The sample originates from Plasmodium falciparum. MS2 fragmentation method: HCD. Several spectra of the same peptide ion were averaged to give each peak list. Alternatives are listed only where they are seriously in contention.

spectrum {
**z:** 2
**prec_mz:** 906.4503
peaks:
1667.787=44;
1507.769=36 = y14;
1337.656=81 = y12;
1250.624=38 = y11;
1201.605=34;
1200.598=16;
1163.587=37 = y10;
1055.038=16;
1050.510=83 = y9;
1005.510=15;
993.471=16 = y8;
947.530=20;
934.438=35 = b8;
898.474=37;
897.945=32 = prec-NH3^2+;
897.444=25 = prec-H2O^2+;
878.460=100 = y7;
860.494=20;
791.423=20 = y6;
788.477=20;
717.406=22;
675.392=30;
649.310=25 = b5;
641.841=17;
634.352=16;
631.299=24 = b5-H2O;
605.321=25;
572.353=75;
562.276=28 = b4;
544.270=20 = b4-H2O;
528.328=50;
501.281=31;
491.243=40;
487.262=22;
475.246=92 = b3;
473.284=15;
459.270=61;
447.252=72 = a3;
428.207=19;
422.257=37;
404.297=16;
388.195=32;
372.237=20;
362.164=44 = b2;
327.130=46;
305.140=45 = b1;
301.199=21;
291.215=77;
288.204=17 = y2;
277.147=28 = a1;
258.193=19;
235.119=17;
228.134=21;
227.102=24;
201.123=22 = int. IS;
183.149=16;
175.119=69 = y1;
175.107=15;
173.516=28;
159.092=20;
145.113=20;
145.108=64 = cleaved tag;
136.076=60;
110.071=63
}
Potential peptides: {"[iTRAQ4plex]-C[Carbamidomethyl]GISSLGDSVC[Carbamidomethyl]MILR": "firm, 99%"}
Molecular formula: C71[13C]3H130N21[15N]O24S3
Matched intensity: 47%
Cleavages seen: 11 of 14